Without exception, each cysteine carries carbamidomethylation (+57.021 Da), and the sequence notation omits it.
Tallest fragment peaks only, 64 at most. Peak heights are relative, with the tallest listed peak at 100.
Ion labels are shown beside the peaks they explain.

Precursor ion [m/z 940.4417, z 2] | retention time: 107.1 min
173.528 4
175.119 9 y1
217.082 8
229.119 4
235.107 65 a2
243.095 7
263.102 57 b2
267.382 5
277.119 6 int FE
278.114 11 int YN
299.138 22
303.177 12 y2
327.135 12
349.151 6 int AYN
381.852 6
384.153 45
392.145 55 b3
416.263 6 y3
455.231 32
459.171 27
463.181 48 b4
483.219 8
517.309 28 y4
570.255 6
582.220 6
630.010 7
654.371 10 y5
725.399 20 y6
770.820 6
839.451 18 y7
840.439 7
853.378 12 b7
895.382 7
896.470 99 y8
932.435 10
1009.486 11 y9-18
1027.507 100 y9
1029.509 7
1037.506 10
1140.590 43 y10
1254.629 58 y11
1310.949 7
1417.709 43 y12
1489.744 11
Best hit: DFEAYNLMGNAHTLQR, 0.99
Elemental formula: C81H122N24O26S | Explained intensity: 73% | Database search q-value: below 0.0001 | Precursor neutral mass: 1878.869 Da

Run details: Sample details: organism: Bdellovibrio bacteriovorus; material: cells; extract: whole cell extract; method: Q Exactive, HCD, 120 min gradient. Digestion protease: trypsin. Which fragmentation method? HCD.